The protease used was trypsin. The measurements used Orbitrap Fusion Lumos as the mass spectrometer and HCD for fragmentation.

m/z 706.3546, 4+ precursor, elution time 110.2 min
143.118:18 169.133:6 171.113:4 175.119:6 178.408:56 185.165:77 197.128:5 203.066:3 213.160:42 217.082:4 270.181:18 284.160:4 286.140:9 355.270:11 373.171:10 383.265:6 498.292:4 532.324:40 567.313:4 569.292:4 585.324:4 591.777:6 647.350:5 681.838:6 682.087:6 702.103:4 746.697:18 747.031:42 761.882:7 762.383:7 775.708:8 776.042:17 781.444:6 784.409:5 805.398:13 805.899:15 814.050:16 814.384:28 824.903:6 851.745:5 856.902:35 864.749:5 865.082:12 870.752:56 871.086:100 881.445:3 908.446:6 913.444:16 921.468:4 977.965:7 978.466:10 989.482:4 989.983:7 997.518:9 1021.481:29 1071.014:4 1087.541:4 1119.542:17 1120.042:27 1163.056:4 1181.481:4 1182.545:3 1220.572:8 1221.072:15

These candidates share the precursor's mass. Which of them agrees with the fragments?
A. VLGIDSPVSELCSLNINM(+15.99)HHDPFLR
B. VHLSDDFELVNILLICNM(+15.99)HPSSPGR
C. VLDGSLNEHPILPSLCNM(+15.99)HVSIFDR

A. Series b and y, matched ions: 30 for A, 3 for B and 7 for C.

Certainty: 0.99
Matched peaks: 871.086 [y23³⁺ isotope], 185.165 [a2], 870.752 [y23³⁺], 747.031 [y19³⁺ isotope], 213.160 [b2], 532.324 [y4], 856.902 [y14²⁺], 1021.481 [y17²⁺], 814.384 [y21³⁺ isotope], 1120.042 [y19²⁺ isotope], 270.181 [b3], 746.697 [y19³⁺], 143.118 [internal LG-CO], 1119.542 [y19²⁺], 776.042 [y20³⁺ isotope], 814.050 [y21³⁺], 913.444 [y15²⁺], 1221.072 [y21²⁺ isotope], 805.899 [y13²⁺ isotope], 805.398 [y13²⁺], 355.270 [a4], 373.171 [internal GIDS], 978.466 [y16²⁺ isotope], 286.140 [internal GID], 997.518 [b10], 1220.572 [y21²⁺], 775.708 [y20³⁺], 977.965 [y16²⁺], 762.383 [y12²⁺ isotope], 761.882 [y12²⁺], 989.983 [y17-CH4SO²⁺ isotope], 169.133 [internal PV-CO], 824.903 [y14-CH4SO²⁺], 908.446 [y24³⁺], 383.265 [b4], 591.777 [y9²⁺], 175.119 [y1], 781.444 [b8], 784.409 [y6], 647.350 [y5], 851.745 [y22³⁺], 197.128 [internal PV], 171.113 [internal LG], 1071.014 [y18²⁺], 989.482 [y17-CH4SO²⁺], 921.468 [y7], 1163.056 [y20²⁺], 585.324 [b6], 567.313 [b6-H2O], 498.292 [b5], 702.103 [p-NH3⁴⁺], 1087.541 [y19-CH4SO²⁺], 217.082 [internal SE], 284.160 [internal SPV], 881.445 [y15-CH4SO²⁺], 203.066 [internal DS], 1182.545 [y9]